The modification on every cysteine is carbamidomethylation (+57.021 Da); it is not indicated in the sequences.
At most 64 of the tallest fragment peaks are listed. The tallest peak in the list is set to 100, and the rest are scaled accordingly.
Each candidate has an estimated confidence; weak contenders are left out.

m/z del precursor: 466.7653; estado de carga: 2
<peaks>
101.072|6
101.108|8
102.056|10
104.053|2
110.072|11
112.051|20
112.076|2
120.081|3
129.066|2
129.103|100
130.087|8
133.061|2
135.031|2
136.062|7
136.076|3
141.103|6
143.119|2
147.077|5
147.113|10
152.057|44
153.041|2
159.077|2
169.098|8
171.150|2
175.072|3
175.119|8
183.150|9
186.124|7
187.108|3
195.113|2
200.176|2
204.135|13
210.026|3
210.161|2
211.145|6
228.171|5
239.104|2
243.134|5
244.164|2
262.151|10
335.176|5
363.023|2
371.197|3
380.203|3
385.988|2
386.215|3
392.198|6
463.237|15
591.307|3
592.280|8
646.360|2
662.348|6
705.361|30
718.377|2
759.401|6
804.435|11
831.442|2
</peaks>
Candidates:
1. KVLEAGMGK - 99%
Molecular formula: C40H73N11O12S
Monoisotopic mass: 931.5161 Da
Intensity explained: 55%
Bond coverage: 8 of 8
From protein: Protein deacetylase HDAC6 (HDAC6, Q9UBN7)
Stretches of unproven order: none
Explained peaks:
- a1, 101.108
- Imm-E, 102.056
- Imm-M, 104.053
- y1-H2O, 129.103
- y1-NH3, 130.087
- y1, 147.113
- y2-H2O, 186.124
- y2-NH3, 187.108
- a2, 200.176
- y2, 204.135
- b2-H2O, 210.161
- b2-NH3, 211.145
- b2, 228.171
- y3, 335.176
- y4, 392.198
- y5, 463.237
- y6, 592.280
- y7, 705.361
- y8, 804.435

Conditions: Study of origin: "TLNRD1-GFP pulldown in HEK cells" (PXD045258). Sample origin: Homo sapiens. Sample details: strain: HEK293T; material: cell lysate; genotype: transient expression of GFP; treatment: GFP bait (control); medium: DMEM with 10% fetal bovine serum; extract: GFP-Trap pulldown. Cleaved with trypsin. Acquisition details: instrument Orbitrap Fusion Lumos, fragmentation HCD.